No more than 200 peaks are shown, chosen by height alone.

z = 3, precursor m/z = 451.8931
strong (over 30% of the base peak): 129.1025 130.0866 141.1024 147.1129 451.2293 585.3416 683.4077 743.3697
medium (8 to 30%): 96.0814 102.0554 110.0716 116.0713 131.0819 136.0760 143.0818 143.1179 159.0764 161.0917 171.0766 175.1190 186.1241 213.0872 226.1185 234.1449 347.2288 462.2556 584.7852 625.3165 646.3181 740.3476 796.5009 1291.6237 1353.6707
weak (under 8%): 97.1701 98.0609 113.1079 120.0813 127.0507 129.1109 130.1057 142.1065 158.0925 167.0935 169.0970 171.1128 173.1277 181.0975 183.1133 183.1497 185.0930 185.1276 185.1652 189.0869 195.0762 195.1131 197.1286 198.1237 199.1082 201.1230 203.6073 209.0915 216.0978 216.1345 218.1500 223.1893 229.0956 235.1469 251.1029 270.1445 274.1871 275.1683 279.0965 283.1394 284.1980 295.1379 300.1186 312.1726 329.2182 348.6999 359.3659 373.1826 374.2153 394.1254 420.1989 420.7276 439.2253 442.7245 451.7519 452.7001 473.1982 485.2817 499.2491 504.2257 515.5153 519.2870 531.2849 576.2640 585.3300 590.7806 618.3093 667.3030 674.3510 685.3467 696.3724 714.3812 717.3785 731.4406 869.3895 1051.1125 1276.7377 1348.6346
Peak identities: 102.0554: imm E, 129.1025: y1-H2O, 130.0866: y1-NH3, 130.1057: y1-H2O iso1, 136.0760: imm Y, 147.1129: y1, 186.1241: b1, 216.1345: y2-H2O, 226.1185: b2-NH3, 234.1449: y2, 235.1469: y2 iso1, 329.2182: y3-H2O, 347.2288: y3, 394.1254: internal DYD, 462.2556: y4, 485.2817: b4, 499.2491: y8(2+), 504.2257: b8(2+), 576.2640: y10-NH3(2+), 625.3165: y5, 740.3476: y6, 869.3895: y7, 1353.6707: prec
Proposed peptide: (cam)-KGNKEDYDLSK (confidence 50%) / K(cam)GNKEDYDLSK (confidence 25%)
These differ only in where the modification sits.

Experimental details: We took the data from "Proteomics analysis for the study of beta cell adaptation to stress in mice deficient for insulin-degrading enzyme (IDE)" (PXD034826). Sample source (organism): Mus musculus. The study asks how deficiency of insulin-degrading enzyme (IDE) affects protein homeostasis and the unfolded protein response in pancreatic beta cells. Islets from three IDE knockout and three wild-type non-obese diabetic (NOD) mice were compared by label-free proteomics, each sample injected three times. The sample: strain: NOD; material: pancreatic islets. The enzyme used for digestion was trypsin. Which instrument? timsTOF. Peaks come from MaxQuant's processed lists, in which most multiply charged fragments are given as 1+.